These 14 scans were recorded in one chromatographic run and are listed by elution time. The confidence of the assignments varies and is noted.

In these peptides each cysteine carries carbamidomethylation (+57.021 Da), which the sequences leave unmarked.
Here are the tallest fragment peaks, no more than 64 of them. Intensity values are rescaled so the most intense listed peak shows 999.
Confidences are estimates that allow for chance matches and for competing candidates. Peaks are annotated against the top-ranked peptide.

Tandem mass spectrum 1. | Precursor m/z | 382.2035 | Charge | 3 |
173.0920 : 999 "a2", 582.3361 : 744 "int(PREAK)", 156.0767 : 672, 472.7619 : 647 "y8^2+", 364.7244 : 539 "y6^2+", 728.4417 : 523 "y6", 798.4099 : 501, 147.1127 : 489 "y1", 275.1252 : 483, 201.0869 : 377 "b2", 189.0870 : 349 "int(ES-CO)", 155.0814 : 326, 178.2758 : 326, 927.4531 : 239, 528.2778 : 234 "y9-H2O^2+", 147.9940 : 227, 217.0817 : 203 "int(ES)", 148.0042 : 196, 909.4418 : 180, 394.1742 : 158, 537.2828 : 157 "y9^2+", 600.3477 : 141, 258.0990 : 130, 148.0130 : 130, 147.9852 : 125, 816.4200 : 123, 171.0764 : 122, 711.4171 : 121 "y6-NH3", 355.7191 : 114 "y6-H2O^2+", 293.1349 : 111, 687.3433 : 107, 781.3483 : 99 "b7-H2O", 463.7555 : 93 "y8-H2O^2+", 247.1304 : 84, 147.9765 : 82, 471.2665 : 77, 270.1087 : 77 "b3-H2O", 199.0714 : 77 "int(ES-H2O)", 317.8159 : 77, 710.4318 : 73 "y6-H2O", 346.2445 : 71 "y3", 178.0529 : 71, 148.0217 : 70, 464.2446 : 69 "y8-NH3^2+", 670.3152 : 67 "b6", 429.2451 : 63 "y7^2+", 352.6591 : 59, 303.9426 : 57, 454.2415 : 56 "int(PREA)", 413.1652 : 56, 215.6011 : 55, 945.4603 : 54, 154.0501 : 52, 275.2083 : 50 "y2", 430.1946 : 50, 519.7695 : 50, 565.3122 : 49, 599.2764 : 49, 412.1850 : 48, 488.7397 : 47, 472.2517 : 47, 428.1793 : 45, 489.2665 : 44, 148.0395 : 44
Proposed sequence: AESEPREAKK [near certain, 99%]
Precursor error: +0.2 ppm
Explained intensity: 53%
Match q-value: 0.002
Protein match: Protein ENL (MLLT1, Q03111)
Location: 343-352

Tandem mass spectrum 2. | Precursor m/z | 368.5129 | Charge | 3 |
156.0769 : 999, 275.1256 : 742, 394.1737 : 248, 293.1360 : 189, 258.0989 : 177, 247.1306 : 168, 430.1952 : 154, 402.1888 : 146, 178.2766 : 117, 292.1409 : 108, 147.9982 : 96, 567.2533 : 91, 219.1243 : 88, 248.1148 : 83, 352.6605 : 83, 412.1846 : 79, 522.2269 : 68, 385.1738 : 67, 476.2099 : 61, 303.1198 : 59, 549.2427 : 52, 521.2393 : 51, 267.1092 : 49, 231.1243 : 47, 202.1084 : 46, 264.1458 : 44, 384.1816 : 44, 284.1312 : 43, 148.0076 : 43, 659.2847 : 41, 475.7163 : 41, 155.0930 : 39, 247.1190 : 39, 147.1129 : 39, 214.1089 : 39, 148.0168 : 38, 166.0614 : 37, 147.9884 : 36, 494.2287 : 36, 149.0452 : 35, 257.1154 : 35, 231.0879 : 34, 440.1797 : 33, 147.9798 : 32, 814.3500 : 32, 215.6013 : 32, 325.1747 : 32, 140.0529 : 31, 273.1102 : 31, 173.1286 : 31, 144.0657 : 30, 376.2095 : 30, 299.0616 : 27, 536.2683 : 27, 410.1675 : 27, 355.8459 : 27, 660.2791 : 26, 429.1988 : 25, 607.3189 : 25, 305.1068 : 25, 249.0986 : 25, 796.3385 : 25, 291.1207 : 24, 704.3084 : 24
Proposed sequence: no reliable match

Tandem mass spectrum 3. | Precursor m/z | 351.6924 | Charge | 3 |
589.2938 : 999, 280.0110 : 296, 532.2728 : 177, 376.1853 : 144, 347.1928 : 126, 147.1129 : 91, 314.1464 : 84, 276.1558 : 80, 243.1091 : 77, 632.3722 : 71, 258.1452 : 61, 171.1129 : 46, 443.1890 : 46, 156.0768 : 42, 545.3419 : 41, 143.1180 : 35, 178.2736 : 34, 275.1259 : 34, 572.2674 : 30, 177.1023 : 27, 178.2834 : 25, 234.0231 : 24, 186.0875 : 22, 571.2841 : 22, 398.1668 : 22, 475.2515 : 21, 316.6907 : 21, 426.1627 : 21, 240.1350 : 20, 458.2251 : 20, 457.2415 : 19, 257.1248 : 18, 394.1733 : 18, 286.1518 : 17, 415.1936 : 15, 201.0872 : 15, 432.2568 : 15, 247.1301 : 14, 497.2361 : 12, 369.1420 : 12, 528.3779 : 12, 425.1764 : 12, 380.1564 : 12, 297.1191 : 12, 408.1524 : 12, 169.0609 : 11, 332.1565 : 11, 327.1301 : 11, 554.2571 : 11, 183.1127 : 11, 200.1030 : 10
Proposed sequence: not identified

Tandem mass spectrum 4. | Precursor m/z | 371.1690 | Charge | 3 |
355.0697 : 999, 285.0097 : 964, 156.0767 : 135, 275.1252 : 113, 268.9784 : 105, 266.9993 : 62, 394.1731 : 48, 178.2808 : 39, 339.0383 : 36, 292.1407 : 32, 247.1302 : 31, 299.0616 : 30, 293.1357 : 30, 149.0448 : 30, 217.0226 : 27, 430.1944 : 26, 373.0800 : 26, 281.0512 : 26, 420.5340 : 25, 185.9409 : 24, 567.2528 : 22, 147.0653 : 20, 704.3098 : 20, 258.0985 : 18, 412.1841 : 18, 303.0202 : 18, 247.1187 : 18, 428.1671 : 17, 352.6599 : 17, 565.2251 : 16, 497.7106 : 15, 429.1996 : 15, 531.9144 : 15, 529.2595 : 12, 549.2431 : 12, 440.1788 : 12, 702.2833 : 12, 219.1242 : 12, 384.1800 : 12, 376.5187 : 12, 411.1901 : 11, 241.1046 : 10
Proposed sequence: no confident match

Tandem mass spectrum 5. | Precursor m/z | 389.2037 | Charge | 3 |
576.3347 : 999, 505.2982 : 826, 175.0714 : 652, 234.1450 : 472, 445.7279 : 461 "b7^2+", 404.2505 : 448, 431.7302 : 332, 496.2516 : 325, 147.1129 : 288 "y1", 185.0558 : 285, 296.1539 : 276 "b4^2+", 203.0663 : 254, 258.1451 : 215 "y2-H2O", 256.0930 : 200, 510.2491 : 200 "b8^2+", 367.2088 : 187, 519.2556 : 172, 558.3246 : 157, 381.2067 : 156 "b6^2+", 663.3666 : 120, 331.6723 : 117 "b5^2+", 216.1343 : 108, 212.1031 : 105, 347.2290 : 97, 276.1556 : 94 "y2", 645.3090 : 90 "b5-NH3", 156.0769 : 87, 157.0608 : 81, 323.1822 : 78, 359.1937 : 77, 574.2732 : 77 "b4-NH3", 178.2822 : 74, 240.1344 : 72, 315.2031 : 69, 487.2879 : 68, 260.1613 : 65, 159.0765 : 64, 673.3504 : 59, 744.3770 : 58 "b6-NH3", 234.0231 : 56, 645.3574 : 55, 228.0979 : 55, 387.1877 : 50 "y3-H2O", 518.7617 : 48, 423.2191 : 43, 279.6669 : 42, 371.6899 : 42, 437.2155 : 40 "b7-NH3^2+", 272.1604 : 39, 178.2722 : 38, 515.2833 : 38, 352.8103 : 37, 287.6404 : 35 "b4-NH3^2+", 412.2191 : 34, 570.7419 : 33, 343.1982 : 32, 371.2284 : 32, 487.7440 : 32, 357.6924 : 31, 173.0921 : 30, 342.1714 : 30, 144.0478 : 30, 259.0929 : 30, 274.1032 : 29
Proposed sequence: RYRDAVEEK [very likely, 90%]
Precursor error: +0.5 ppm
Explained intensity: 23%
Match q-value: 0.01
Protein match: Unconventional myosin-Vc (MYO5C, Q9NQX4)
Location: 949-957
Another precursor seems to contribute: DSATGLSK/2 at m/z 389.70, with b2 203.0663, y2 234.1450, b3 274.1032, y3 347.2290, y4 404.2505, y5 505.2982, y6 576.3347, y7 663.3666

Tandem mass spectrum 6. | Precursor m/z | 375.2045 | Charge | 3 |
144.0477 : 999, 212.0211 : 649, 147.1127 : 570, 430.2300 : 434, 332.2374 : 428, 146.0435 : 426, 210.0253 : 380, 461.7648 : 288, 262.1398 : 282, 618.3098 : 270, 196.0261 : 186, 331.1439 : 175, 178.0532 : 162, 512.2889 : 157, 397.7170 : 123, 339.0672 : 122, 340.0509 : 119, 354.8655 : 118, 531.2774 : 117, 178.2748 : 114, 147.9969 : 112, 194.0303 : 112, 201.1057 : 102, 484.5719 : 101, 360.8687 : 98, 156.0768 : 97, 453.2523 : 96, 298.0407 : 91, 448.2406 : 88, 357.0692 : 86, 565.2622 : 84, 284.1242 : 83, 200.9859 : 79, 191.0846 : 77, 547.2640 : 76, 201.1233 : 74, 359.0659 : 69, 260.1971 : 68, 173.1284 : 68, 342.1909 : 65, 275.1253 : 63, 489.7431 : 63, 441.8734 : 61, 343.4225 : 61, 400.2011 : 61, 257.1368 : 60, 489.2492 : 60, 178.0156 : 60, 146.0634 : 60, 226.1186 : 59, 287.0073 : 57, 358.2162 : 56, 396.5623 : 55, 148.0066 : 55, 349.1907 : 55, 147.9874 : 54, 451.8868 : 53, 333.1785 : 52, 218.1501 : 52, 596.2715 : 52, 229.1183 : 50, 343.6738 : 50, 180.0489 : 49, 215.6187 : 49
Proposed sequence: not identified

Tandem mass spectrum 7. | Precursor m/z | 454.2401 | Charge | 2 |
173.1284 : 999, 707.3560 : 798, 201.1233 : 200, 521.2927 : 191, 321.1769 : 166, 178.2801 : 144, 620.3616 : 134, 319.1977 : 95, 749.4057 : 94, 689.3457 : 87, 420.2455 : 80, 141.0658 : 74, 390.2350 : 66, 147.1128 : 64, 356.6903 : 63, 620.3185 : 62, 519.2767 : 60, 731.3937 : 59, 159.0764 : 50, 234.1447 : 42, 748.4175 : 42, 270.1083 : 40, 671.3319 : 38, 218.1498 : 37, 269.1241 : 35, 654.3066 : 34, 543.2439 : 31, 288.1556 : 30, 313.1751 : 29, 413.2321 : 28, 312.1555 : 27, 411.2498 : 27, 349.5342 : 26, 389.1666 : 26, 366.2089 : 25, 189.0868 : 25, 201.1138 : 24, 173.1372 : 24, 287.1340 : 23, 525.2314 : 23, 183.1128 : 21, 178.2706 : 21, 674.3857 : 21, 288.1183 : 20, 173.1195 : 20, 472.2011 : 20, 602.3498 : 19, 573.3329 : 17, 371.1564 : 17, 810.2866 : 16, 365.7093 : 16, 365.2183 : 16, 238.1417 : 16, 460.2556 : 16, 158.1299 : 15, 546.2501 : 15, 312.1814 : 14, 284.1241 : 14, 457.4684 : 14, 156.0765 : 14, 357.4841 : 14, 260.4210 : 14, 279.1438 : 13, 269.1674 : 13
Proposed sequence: no confident match

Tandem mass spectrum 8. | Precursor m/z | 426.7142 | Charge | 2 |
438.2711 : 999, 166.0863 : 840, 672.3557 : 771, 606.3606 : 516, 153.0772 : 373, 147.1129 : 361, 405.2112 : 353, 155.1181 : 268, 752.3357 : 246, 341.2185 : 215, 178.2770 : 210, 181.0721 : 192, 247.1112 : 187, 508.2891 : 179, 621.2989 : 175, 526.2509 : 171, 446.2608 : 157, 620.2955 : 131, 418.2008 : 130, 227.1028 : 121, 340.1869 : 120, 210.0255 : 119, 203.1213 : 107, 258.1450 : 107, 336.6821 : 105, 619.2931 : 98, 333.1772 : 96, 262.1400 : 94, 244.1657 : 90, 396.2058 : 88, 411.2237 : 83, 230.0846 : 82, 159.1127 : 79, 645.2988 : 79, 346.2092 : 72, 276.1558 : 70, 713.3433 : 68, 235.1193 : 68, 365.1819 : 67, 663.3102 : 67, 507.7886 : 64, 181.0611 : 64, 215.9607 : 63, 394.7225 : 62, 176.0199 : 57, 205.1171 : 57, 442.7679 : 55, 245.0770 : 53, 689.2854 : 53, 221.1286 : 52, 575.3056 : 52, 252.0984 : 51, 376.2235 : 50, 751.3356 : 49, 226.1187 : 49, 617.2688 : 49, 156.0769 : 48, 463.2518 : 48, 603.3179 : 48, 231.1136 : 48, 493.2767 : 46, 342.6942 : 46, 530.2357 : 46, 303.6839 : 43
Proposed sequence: not identified

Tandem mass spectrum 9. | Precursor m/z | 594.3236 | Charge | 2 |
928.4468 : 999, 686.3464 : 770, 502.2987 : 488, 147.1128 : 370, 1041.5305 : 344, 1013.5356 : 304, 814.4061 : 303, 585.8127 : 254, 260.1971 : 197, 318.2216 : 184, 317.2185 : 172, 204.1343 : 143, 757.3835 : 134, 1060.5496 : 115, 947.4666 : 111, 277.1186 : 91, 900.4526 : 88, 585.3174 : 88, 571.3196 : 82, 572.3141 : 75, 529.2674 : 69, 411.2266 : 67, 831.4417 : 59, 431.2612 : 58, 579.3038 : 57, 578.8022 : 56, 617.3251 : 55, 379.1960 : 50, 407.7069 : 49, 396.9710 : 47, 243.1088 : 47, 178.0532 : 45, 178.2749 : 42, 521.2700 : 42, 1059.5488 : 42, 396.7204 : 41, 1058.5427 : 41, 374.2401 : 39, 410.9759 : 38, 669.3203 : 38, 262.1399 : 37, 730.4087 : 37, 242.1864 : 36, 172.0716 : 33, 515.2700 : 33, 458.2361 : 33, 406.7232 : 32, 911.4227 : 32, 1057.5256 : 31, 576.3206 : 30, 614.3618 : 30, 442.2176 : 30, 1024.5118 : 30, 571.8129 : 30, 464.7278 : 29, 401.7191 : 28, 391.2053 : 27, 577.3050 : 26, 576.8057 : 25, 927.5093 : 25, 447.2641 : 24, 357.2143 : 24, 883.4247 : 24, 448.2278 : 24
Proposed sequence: unknown

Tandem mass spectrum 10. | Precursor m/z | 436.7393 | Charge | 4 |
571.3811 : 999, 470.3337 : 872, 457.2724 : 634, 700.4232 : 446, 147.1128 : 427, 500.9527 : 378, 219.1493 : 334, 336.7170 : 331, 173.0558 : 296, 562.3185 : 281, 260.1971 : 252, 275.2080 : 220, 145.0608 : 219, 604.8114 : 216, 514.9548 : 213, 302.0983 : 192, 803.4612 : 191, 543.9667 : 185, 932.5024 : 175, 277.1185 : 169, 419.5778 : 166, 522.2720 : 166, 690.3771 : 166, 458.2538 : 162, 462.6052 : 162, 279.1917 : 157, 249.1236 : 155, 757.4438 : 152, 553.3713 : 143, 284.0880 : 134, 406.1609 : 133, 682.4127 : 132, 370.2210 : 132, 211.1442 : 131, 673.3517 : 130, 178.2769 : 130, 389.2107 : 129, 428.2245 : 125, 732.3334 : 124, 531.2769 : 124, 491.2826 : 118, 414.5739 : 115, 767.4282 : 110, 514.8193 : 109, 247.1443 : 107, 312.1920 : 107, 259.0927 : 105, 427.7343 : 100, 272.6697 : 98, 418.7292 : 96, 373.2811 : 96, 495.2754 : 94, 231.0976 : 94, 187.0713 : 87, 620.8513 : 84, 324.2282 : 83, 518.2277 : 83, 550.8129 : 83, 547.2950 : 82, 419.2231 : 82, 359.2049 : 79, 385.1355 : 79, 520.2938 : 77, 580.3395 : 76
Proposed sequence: no peptide assigned

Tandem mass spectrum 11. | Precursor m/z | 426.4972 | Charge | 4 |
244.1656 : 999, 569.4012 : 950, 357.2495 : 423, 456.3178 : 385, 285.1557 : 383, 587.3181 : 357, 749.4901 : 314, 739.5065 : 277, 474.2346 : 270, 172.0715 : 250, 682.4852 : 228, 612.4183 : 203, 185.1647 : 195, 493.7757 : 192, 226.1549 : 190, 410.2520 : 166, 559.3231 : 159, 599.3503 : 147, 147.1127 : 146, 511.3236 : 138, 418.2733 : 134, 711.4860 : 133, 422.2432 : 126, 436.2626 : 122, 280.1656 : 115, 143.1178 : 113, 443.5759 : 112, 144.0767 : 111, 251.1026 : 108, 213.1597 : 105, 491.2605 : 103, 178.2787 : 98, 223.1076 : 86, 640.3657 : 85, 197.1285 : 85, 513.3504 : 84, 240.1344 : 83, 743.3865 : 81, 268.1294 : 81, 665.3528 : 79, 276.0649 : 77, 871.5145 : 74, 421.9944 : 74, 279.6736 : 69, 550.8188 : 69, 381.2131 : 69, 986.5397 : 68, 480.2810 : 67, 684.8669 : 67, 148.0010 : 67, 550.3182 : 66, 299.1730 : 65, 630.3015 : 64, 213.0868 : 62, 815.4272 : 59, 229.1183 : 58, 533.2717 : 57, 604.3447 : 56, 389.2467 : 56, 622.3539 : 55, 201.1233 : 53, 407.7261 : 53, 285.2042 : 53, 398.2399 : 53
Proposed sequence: no reliable match
Several fragments fit a peptide of similar m/z: NGLLVLPK/2 at m/z 427.28, with y1 147.1127, b2 172.0715, y2 244.1656, b3 285.1557, y3 357.2495, b4 398.2399, y4 456.3178, y5 569.4012, y6 682.4852, y7 739.5065

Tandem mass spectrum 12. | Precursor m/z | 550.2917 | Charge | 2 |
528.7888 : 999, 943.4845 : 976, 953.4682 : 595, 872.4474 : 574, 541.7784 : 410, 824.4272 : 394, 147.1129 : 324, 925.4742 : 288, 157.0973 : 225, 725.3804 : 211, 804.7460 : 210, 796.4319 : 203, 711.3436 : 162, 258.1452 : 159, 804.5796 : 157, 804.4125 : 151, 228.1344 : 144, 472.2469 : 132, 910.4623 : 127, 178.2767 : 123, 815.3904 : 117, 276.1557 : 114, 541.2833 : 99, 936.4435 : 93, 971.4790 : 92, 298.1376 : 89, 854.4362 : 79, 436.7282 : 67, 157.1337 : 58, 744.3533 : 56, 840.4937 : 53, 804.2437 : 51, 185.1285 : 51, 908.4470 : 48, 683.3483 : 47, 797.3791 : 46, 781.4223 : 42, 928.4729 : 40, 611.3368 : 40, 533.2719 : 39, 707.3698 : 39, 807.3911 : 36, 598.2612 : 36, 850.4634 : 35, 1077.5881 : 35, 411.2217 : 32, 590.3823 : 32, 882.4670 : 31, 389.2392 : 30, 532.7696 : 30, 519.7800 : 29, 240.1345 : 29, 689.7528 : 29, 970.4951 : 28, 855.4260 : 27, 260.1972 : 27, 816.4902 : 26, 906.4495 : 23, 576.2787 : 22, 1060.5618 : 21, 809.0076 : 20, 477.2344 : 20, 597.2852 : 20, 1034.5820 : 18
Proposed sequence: none found

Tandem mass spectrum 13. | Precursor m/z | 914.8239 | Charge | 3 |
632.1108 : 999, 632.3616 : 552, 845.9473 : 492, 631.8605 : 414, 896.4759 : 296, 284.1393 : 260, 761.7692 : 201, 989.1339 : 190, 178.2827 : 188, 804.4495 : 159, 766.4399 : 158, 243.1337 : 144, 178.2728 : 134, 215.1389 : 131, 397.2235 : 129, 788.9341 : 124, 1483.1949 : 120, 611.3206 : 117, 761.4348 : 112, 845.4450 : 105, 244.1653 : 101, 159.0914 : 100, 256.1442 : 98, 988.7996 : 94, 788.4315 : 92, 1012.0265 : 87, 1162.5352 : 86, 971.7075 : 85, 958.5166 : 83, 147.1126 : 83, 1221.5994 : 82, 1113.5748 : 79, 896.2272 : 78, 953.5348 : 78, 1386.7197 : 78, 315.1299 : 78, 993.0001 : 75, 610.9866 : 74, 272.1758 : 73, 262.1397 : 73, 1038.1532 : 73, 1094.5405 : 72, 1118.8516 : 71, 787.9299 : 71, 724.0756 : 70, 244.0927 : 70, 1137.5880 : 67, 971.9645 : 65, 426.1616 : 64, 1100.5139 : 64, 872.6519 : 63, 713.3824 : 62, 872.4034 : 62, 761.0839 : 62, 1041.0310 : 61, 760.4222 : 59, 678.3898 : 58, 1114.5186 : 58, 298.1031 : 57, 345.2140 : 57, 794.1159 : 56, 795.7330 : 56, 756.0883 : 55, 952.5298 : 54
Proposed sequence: unassigned

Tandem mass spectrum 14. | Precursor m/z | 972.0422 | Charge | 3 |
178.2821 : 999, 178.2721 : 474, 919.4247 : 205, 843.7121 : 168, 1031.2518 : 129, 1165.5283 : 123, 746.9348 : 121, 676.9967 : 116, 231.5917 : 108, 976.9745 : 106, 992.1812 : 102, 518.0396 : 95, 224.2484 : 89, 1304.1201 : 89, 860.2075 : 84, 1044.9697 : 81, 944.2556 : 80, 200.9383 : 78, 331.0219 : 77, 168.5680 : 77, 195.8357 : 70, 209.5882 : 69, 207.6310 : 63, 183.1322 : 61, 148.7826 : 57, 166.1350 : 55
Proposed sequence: no confident match

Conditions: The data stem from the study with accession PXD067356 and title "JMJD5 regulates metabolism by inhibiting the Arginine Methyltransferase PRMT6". The study covers Homo sapiens and Mus musculus. Experimental condition: genotype: JMJD5 catalytically dead mutant. The proteins underwent trypsin digestion. Acquisition: HCD on Orbitrap Fusion Lumos.